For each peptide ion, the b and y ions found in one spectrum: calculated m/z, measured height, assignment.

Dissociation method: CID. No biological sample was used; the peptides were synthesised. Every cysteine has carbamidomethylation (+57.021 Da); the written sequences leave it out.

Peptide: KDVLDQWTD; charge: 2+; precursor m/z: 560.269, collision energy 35
mz 228.644 | abundance 2 | ion b4++; mz 235.092 | abundance 29 | ion y2; mz 244.129 | abundance 8 | ion b2; mz 343.198 | abundance 13 | ion b3
mz 421.172 | abundance 28 | ion y3; mz 443.227 | abundance 10 | ion b7++; mz 456.282 | abundance 50 | ion b4; mz 493.751 | abundance 100 | ion b8++
mz 549.230 | abundance 29 | ion y4; mz 571.309 | abundance 33 | ion b5; mz 664.257 | abundance 36 | ion y5; mz 699.367 | abundance 40 | ion b6
mz 777.341 | abundance 18 | ion y6; mz 876.410 | abundance 7 | ion y7; mz 885.446 | abundance 78 | ion b7; mz 986.494 | abundance 32 | ion b8
mz 991.437 | abundance 2 | ion y8

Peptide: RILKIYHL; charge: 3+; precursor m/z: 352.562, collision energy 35
mz 132.102 | abundance 7 | ion y1; mz 256.189 | abundance 1 | ion b4++; mz 269.161 | abundance 5 | ion y2; mz 270.192 | abundance 6 | ion b2
mz 273.158 | abundance 16 | ion y4++; mz 312.731 | abundance 9 | ion b5++; mz 337.205 | abundance 4 | ion y5++; mz 383.277 | abundance 17 | ion b3
mz 393.747 | abundance 1 | ion y6++; mz 432.224 | abundance 17 | ion y3; mz 462.793 | abundance 100 | ion b7++; mz 511.371 | abundance 17 | ion b4
mz 545.308 | abundance 14 | ion y4; mz 673.403 | abundance 1 | ion y5

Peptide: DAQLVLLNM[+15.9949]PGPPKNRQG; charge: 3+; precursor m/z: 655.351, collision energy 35
mz 315.130 | abundance 8 | ion b3; mz 398.725 | abundance 16 | ion y7++; mz 427.236 | abundance 2 | ion y8++; mz 428.214 | abundance 13 | ion b4
mz 474.242 | abundance 1 | ion y4; mz 475.762 | abundance 18 | ion y9++; mz 527.282 | abundance 24 | ion b5; mz 549.280 | abundance 11 | ion y10++
mz 606.301 | abundance 38 | ion y11++; mz 640.366 | abundance 21 | ion b6; mz 662.843 | abundance 14 | ion y12++; mz 699.390 | abundance 1 | ion y6
mz 719.385 | abundance 100 | ion y13++; mz 753.451 | abundance 16 | ion b7; mz 768.919 | abundance 52 | ion y14++; mz 796.442 | abundance 2 | ion y7
mz 825.461 | abundance 26 | ion y15++; mz 853.464 | abundance 2 | ion y8; mz 867.493 | abundance 3 | ion b8; mz 880.977 | abundance 2 | ion b16++
mz 889.491 | abundance 3 | ion y16++; mz 950.517 | abundance 3 | ion y9; mz 1014.529 | abundance 6 | ion b9; mz 1168.603 | abundance 2 | ion b11

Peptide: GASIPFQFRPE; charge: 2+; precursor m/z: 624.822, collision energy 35
mz 216.098 | abundance 3 | ion b3; mz 245.113 | abundance 12 | ion y2; mz 329.182 | abundance 8 | ion b4; mz 401.214 | abundance 6 | ion y3
mz 460.735 | abundance 28 | ion y7++; mz 502.769 | abundance 3 | ion b9++; mz 517.277 | abundance 7 | ion y8++; mz 548.283 | abundance 11 | ion y4
mz 551.296 | abundance 6 | ion b10++; mz 560.793 | abundance 10 | ion y9++; mz 573.303 | abundance 4 | ion b6; mz 596.311 | abundance 13 | ion y10++
mz 676.341 | abundance 5 | ion y5; mz 701.362 | abundance 5 | ion b7; mz 823.410 | abundance 4 | ion y6; mz 848.430 | abundance 4 | ion b8
mz 920.462 | abundance 100 | ion y7; mz 1004.531 | abundance 16 | ion b9

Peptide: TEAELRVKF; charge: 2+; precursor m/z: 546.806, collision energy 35
mz 166.086 | abundance 3 | ion y1; mz 231.098 | abundance 63 | ion b2; mz 294.181 | abundance 10 | ion y2; mz 302.135 | abundance 19 | ion b3
mz 331.721 | abundance 3 | ion y5++; mz 350.685 | abundance 1 | ion b6++; mz 393.250 | abundance 10 | ion y3; mz 396.242 | abundance 2 | ion y6++
mz 431.177 | abundance 12 | ion b4; mz 431.761 | abundance 88 | ion y7++; mz 464.267 | abundance 39 | ion b8++; mz 496.282 | abundance 15 | ion y8++
mz 662.435 | abundance 43 | ion y5; mz 700.362 | abundance 24 | ion b6; mz 791.477 | abundance 28 | ion y6; mz 799.431 | abundance 48 | ion b7
mz 862.515 | abundance 100 | ion y7; mz 927.526 | abundance 11 | ion b8; mz 991.557 | abundance 1 | ion y8

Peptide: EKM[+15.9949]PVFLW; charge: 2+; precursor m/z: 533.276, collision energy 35
mz 205.097 | abundance 100 | ion y1; mz 258.145 | abundance 2 | ion b2; mz 301.154 | abundance 4 | ion b5++; mz 318.181 | abundance 70 | ion y2
mz 374.689 | abundance 7 | ion b6++; mz 405.180 | abundance 11 | ion b3; mz 431.231 | abundance 30 | ion b7++; mz 465.250 | abundance 63 | ion y3
mz 468.754 | abundance 13 | ion y7++; mz 502.233 | abundance 17 | ion b4; mz 601.301 | abundance 11 | ion b5; mz 661.371 | abundance 26 | ion y5
mz 748.370 | abundance 13 | ion b6; mz 808.406 | abundance 6 | ion y6; mz 861.454 | abundance 57 | ion b7; mz 936.501 | abundance 4 | ion y7

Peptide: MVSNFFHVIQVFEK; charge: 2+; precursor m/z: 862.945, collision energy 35
mz 276.155 | abundance 4 | ion y2; mz 318.148 | abundance 1 | ion b3; mz 423.224 | abundance 33 | ion y3; mz 431.755 | abundance 4 | ion y7++
mz 432.191 | abundance 4 | ion b4; mz 481.731 | abundance 3 | ion b8++; mz 500.285 | abundance 5 | ion y8++; mz 522.292 | abundance 25 | ion y4
mz 538.273 | abundance 4 | ion b9++; mz 573.819 | abundance 12 | ion y9++; mz 579.260 | abundance 12 | ion b5; mz 602.303 | abundance 8 | ion b10++
mz 647.353 | abundance 12 | ion y10++; mz 650.351 | abundance 31 | ion y5; mz 651.837 | abundance 11 | ion b11++; mz 704.375 | abundance 28 | ion y11++
mz 725.371 | abundance 17 | ion b12++; mz 726.328 | abundance 20 | ion b6; mz 747.891 | abundance 100 | ion y12++; mz 763.435 | abundance 67 | ion y6
mz 789.892 | abundance 13 | ion b13++; mz 797.425 | abundance 29 | ion y13++; mz 962.455 | abundance 48 | ion b8; mz 999.562 | abundance 88 | ion y8
mz 1075.539 | abundance 36 | ion b9; mz 1146.631 | abundance 75 | ion y9; mz 1203.598 | abundance 43 | ion b10; mz 1293.699 | abundance 21 | ion y10
mz 1302.666 | abundance 56 | ion b11; mz 1407.742 | abundance 5 | ion y11; mz 1449.735 | abundance 23 | ion b12; mz 1494.774 | abundance 28 | ion y12
mz 1578.777 | abundance 29 | ion b13

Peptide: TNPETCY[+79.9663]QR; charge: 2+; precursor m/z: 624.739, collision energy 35
mz 216.098 | abundance 3 | ion b2; mz 442.193 | abundance 1 | ion b4; mz 517.194 | abundance 100 | ion y7++; mz 546.207 | abundance 2 | ion y3
mz 574.216 | abundance 1 | ion y8++; mz 706.238 | abundance 3 | ion y4; mz 807.286 | abundance 6 | ion y5; mz 1033.381 | abundance 14 | ion y7

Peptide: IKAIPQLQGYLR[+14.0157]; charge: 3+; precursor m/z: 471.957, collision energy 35
mz 189.135 | abundance 2 | ion y1; mz 242.186 | abundance 2 | ion b2; mz 261.655 | abundance 1 | ion y4++; mz 302.219 | abundance 2 | ion y2
mz 313.223 | abundance 5 | ion b3; mz 325.685 | abundance 4 | ion y5++; mz 326.213 | abundance 5 | ion b6++; mz 382.227 | abundance 5 | ion y6++
mz 382.755 | abundance 11 | ion b7++; mz 426.307 | abundance 42 | ion b4; mz 446.256 | abundance 2 | ion y7++; mz 446.784 | abundance 18 | ion b8++
mz 465.282 | abundance 8 | ion y3; mz 494.782 | abundance 100 | ion y8++; mz 522.303 | abundance 19 | ion y4; mz 523.360 | abundance 4 | ion b5
mz 551.324 | abundance 3 | ion y9++; mz 556.827 | abundance 2 | ion b10++; mz 586.843 | abundance 5 | ion y10++; mz 613.369 | abundance 2 | ion b11++
mz 650.362 | abundance 10 | ion y5; mz 651.419 | abundance 9 | ion b6; mz 763.446 | abundance 3 | ion y6; mz 764.503 | abundance 4 | ion b7